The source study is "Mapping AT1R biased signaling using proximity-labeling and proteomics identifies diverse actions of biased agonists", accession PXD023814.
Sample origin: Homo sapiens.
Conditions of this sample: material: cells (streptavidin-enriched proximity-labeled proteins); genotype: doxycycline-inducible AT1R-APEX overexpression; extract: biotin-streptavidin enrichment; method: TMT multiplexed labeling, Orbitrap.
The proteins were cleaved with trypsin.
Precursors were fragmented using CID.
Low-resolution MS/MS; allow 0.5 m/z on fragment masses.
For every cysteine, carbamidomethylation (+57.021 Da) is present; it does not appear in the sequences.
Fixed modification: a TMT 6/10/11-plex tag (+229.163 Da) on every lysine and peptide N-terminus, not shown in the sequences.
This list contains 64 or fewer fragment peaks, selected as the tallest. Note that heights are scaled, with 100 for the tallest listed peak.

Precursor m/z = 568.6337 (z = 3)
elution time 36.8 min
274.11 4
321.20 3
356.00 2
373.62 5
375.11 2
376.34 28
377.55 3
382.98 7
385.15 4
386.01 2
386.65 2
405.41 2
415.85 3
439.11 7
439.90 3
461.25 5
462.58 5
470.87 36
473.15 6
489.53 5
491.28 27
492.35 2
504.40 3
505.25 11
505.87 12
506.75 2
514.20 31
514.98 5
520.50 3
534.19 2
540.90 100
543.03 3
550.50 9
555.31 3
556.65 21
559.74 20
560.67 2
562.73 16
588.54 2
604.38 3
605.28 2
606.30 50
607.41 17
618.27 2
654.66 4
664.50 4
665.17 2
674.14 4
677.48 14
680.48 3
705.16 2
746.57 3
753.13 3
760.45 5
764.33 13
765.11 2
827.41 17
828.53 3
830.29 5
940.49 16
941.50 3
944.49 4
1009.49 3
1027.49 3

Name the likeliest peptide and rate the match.
AYESFLSADDK
Est. probability: 0.99

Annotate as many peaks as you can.
ion	m/z
y1+	376.34
b6++	470.87
y2+	491.28
y2+ isotope	492.35
b7-H2O++	505.25
b7++	514.20
b8-H2O++	540.90
y8++	556.65
precursor-H2O+++	562.73
y3+	606.30
y4+	677.48
b4+	680.48
y5+	764.33
b5+	827.41
b5+ isotope	828.53
b6+	940.49
b6+ isotope	941.50
b7-H2O+	1009.49
b7+	1027.49

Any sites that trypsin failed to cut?
The peptide contains none.

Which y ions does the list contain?
y1, y2, y3, y4, y5 and y8.